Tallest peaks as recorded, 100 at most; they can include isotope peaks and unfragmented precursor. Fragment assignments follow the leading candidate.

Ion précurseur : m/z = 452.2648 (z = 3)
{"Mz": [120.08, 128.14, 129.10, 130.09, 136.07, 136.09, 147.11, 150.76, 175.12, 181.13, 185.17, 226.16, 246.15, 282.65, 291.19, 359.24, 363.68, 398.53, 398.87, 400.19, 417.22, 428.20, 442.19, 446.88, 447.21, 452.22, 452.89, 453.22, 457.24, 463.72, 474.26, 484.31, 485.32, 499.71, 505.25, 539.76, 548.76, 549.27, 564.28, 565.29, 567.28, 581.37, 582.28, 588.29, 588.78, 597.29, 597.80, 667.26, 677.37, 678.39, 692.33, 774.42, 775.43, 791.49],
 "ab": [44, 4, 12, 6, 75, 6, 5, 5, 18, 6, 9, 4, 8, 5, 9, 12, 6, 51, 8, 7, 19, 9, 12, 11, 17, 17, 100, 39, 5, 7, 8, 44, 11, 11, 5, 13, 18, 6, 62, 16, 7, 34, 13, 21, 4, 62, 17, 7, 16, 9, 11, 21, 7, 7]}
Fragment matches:
120.08: imm. F
175.12: y1
282.65: y4^2
291.19: b5^2
400.19: y3-17
417.22: y3
484.31: b4
485.32: b4 13C
564.28: y4
565.29: y4 13C
581.37: b5
677.37: y5
774.42: y6
775.43: y6 13C
791.49: b7
Peptide call: KLELPPLFQNR
Confidence in the match: almost certain, 99%
Next best: nothing close
PTMs: none; Calculated monoisotopic mass: 1353.7769 Da; Precursor error: -3.2 ppm; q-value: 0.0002; Protein match: UBA domain-containing protein (CELE_T24B8.7, G5EG81); Organism: Caenorhabditis elegans; Order taken from the database: K1-L4, Q9-N10

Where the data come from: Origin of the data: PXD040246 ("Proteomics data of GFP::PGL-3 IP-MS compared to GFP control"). Sample: Caenorhabditis elegans. Digested with trypsin. Spectra were recorded on Orbitrap Exploris 480 using HCD fragmentation.